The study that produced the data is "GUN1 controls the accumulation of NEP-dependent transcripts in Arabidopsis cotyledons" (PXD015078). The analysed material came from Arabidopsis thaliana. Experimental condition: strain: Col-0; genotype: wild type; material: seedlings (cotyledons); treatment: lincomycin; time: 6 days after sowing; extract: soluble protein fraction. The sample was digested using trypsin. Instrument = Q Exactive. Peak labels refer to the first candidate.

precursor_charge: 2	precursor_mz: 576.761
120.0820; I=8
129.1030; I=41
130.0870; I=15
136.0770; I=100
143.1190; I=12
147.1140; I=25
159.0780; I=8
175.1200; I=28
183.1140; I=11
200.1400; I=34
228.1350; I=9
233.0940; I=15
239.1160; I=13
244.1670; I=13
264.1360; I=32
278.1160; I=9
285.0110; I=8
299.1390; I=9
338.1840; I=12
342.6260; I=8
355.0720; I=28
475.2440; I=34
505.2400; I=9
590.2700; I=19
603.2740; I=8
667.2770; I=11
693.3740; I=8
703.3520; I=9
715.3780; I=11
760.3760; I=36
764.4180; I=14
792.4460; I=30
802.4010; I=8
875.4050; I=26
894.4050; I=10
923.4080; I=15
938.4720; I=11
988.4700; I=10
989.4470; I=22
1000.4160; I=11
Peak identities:
175.1200 y1+ +R
338.1840 y2+ +Y
475.2440 y3+ +H
590.2700 y4+ +D
703.3520 y5+ +L
760.3760 y6+ +G
875.4050 y7+ +D
989.4470 y8+ +N
278.1160 b2+ +YN
136.0770 immonium Y
Top hit: YNDGLDHYR - secure
Modifications: none
Elemental formula: C50H69N15O17
Cleavages seen: 8 of 8
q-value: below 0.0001
Observed mass: 1151.507 Da
Residues whose order the peaks leave open: none